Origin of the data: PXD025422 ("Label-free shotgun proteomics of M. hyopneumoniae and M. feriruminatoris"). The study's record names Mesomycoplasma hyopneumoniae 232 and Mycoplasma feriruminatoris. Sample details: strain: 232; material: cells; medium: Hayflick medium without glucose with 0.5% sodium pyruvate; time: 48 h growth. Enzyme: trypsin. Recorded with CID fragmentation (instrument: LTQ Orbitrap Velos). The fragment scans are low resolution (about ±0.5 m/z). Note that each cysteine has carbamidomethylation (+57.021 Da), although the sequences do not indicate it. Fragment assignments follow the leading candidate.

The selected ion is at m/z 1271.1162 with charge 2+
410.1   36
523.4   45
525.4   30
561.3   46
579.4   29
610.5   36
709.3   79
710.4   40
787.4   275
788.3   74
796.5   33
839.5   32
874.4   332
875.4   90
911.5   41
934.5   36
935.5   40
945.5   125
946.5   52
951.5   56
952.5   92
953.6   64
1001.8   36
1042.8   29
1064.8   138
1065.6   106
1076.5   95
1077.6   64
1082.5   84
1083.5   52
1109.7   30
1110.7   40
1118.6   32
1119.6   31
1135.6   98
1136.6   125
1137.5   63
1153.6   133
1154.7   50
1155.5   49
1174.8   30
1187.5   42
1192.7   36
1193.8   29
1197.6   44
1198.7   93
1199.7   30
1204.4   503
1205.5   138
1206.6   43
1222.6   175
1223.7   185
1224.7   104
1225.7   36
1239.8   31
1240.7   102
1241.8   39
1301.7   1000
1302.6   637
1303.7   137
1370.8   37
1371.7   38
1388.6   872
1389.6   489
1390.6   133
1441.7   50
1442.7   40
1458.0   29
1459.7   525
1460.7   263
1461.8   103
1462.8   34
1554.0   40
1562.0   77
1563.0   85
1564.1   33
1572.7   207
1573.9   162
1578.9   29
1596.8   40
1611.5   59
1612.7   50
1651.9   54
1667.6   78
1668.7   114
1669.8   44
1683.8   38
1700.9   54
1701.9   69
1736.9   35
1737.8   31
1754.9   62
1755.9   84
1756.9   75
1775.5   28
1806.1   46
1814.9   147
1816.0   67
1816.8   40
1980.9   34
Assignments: 561.3 is y5, 787.4 is y7, 874.4 is y8, 945.5 is y9, 1076.5 is y10, 1204.4 is y11, 1301.7 is y12, 1388.6 is y13, 1459.7 is y14, 1572.7 is y15, 1700.9 is y16, 1814.9 is y17, 1082.5 is b9, 1153.6 is b10, 1240.7 is b11, 1596.8 is b14, 1754.9 is b16, 1980.9 is b18, 1187.5 is y11-NH3, 1371.7 is y13-NH3, 1441.7 is y14-H2O, 1683.8 is y16-NH3, 523.4 is b5-H2O, 709.3 is b6-H2O, 951.5 is b8-H2O, 952.5 is b8-NH3, 1135.6 is b10-H2O, 1136.6 is b10-NH3, 1222.6 is b11-H2O, 1223.7 is b11-NH3, 1578.9 is b14-H2O, 1736.9 is b16-H2O, 788.3 is y7+i, 875.4 is y8+i, 946.5 is y9+i, 953.6 is b8-NH3+i, 1077.6 is y10+i, 1083.5 is b9+i, 1137.5 is b10-NH3+i, 1154.7 is b10+i, 1205.5 is y11+i, 1224.7 is b11-NH3+i, 1241.8 is b11+i, 1302.6 is y12+i, 1389.6 is y13+i, 1460.7 is y14+i, 1573.9 is y15+i, 1701.9 is y16+i, 1816.0 is y17+i
Best hit: EGQLIWNQLASPQMASPETSPEK
Estimated confidence: 0.99
Calculated mass: 2540.2217 Da | Precursor mass error: -1.5 ppm | Share of listed intensity explained: 75% | Bond coverage: 12 of 22 | From protein: PB1 domain-containing protein (mhp683, Q5ZZM4) | Order not shown by the fragments: E1-W6, P17-E18, T19-K23